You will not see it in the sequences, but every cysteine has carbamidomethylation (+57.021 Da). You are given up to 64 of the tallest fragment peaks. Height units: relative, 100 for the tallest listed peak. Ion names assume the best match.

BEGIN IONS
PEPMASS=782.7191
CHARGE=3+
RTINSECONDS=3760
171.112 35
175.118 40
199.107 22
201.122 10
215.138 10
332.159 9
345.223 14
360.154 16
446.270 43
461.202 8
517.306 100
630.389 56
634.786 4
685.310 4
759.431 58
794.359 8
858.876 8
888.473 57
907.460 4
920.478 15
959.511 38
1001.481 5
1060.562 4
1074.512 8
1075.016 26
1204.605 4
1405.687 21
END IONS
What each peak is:
175.118	y1 +R
345.223	y3 +AV
446.270	y4 +T
517.306	y5 +A
630.389	y6 +I
759.431	y7 +E
888.473	y8 +E
959.511	y9 +A
1060.562	y10 +T
1204.605	y12 +GS
1405.687	y15 +GGS
1074.512	y21++
199.107	b2 +TP
461.202	b4 +FD
794.359	b16++
858.876	b17++ +E
634.786	b13-H2O++
685.310	b14-H2O++
171.112	a2
360.154	PFD internal
Possible sequences:
  TPFDLVMHGGSGSTAEEIATAVR: confident, 99%
Modifications: none
Theoretical neutral mass: 2345.1322 Da
Error: +1.4 ppm
Intensity explained: 87%
Bonds covered: 13 of 22
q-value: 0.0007
Measured neutral mass: 2345.135 Da
Stretches of unproven order: T1-P2, F3-D4, L5-H8, G9-S11, G12-S13, A21-V22

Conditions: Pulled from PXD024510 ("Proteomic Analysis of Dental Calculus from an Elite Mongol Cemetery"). Sample conditions: organism: Homo sapiens; material: dental calculus (archaeological); extract: SP3 protein extraction, trypsin digest. The digesting enzyme was trypsin. Measurements were performed with Q Exactive as the instrument.